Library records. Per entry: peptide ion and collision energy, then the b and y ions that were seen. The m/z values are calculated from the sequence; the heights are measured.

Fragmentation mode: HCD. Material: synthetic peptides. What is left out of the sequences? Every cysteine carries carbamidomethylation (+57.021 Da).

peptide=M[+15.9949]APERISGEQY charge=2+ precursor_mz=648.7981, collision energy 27
• 182.081 | 220 = y1
• 219.080 | 490 = b2
• 310.140 | 150 = y2
• 316.133 | 20 = b3
• 494.232 | 190 = b9 2+
• 539.762 | 250 = y9 2+
• 558.261 | 170 = b10 2+
• 583.236 | 30 = y5
• 601.276 | 60 = b5
• 714.360 | 130 = b6
• 801.392 | 180 = b7
• 852.421 | 50 = y7
• 858.414 | 90 = b8
• 981.464 | 50 = y8
• 987.456 | 669 = b9
• 1078.516 | 999 = y9
• 1115.515 | 220 = b10
• 1149.553 | 50 = y10

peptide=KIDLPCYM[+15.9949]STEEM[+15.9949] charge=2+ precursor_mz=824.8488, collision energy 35
• 166.053 | 999 = y1
• 242.186 | 40 = b2
• 295.096 | 220 = y2
• 357.213 | 130 = b3
• 424.138 | 30 = y3
• 470.297 | 320 = b4
• 519.243 | 20 = b8 2+
• 525.186 | 50 = y4
• 567.350 | 20 = b5
• 612.218 | 30 = y5
• 727.381 | 80 = b6
• 759.254 | 20 = y6
• 890.444 | 100 = b7
• 922.317 | 20 = y7
• 1037.479 | 60 = b8
• 1124.511 | 30 = b9
• 1179.400 | 50 = y9
• 1225.559 | 20 = b10
• 1354.602 | 40 = b11

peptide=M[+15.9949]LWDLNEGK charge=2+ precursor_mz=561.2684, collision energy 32
• 147.113 | 70 = y1
• 204.134 | 320 = y2
• 261.127 | 300 = b2
• 333.177 | 160 = y3
• 431.209 | 30 = y7 2+
• 447.220 | 430 = y4
• 560.304 | 410 = y5
• 562.233 | 70 = b4
• 675.331 | 719 = y6
• 861.410 | 999 = y7
• 974.494 | 120 = y8

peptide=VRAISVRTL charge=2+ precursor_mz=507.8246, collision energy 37
• 132.102 | 230 = y1
• 233.150 | 250 = y2
• 256.177 | 160 = b2
• 391.753 | 490 = b7 2+
• 440.298 | 180 = b4
• 527.330 | 360 = b5
• 575.351 | 460 = y5
• 626.398 | 330 = b6
• 688.435 | 370 = y6
• 759.472 | 999 = y7

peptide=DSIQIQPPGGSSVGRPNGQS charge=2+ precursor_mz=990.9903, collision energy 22
• 316.150 | 61 = b3
• 444.209 | 387 = b4
• 502.226 | 61 = y5
• 557.293 | 489 = b5
• 648.818 | 510 = y14 2+
• 685.352 | 428 = b6
• 712.847 | 102 = y15 2+
• 715.348 | 82 = y7
• 769.390 | 20 = y16 2+
• 782.404 | 41 = b7
• 833.419 | 102 = y17 2+
• 901.449 | 41 = y9
• 933.477 | 41 = y19 2+
• 938.469 | 82 = b19 2+
• 988.481 | 20 = y10
• 1045.502 | 20 = y11
• 1102.524 | 20 = y12
• 1199.576 | 61 = y13
• 1296.629 | 999 = y14
• 1424.688 | 102 = y15

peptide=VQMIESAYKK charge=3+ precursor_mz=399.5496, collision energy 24
• 147.113 | 106 = y1
• 228.134 | 484 = b2
• 255.158 | 30 = y4 2+
• 275.208 | 76 = y2
• 298.674 | 121 = y5 2+
• 359.175 | 166 = b3
• 363.195 | 61 = y6 2+
• 419.737 | 257 = y7 2+
• 438.271 | 166 = y3
• 472.259 | 76 = b4
• 485.257 | 999 = y8 2+
• 509.308 | 136 = y4
• 549.287 | 333 = y9 2+
• 596.340 | 469 = y5
• 725.383 | 878 = y6
• 838.467 | 333 = y7

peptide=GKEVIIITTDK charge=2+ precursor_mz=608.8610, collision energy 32
• 147.113 | 110 = y1
• 186.124 | 999 = b2
• 262.140 | 150 = y2
• 315.166 | 549 = b3
• 363.187 | 260 = y3
• 414.235 | 360 = b4
• 464.235 | 569 = y4
• 527.319 | 180 = b5
• 577.319 | 420 = y5
• 580.350 | 70 = y10 2+
• 640.403 | 100 = b6
• 690.403 | 490 = y6
• 753.487 | 40 = b7
• 803.487 | 579 = y7
• 902.556 | 410 = y8
• 1031.598 | 539 = y9